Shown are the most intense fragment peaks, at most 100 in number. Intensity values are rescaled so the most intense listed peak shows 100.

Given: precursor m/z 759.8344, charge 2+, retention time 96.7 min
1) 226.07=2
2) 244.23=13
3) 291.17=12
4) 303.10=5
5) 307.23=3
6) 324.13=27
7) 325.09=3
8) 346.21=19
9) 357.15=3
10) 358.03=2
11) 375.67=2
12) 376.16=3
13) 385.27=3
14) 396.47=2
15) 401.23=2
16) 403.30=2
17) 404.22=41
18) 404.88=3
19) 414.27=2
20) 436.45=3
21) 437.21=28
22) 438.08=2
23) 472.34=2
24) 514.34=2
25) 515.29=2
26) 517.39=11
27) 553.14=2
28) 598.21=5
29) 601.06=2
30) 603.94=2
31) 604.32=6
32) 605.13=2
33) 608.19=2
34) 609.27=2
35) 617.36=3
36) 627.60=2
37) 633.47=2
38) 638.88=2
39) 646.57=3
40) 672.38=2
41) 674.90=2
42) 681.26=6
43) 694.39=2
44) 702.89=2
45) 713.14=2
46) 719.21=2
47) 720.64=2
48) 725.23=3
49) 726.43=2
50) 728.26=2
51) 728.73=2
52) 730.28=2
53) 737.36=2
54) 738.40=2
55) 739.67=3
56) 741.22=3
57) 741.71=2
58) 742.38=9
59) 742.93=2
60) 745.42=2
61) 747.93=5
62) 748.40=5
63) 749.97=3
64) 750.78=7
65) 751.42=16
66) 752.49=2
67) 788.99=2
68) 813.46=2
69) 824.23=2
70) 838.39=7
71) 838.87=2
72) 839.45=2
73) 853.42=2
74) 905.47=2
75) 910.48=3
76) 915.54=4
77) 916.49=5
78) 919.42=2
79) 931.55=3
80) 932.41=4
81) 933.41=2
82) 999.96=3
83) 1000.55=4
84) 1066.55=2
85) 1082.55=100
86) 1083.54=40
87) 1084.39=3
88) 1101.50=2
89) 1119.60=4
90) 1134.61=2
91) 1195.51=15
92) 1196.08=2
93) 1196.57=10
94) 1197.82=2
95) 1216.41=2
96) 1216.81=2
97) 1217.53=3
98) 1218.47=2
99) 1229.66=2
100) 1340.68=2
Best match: YC(+57.02)IPFSFGEDQR (99%)
PTMs: carbamidomethylation on C2; Formula: C68H95N17O21S; Calculated monoisotopic mass: 1517.6609 Da; Error: -4.4 ppm; Matched intensity: 44%; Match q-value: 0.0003; Source protein: Protein kinase domain-containing protein (AB1Y20_001754, A0AB34KEG3); Position in protein: 281-292; Taxon: Prymnesium parvum; Residues whose order the peaks leave open: Y1-C2, P4-F5, G8-D10, Q11-R12
Ion assignments: 303.10 (y2), 604.32 (y5), 376.16 (y6²⁺), 838.39 (y7), 1082.55 (y9), 1195.51 (y10), 324.13 (b2), 437.21 (b3), 681.26 (b5), 915.54 (b7), 401.23 (y3-NH3), 438.08 (b3 iso1), 605.13 (y5 iso1), 1083.54 (y9 iso1)

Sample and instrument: The sample originates from Prymnesium parvum. Sample details: strain: 12B1; material: lyophilized cell pellet; extract: tryptic peptides (urea/SDS lysate). Cleaved with trypsin. Tandem mass spectra were obtained on Orbitrap Fusion by means of CID fragmentation. The fragment scans are low resolution (about ±0.5 m/z).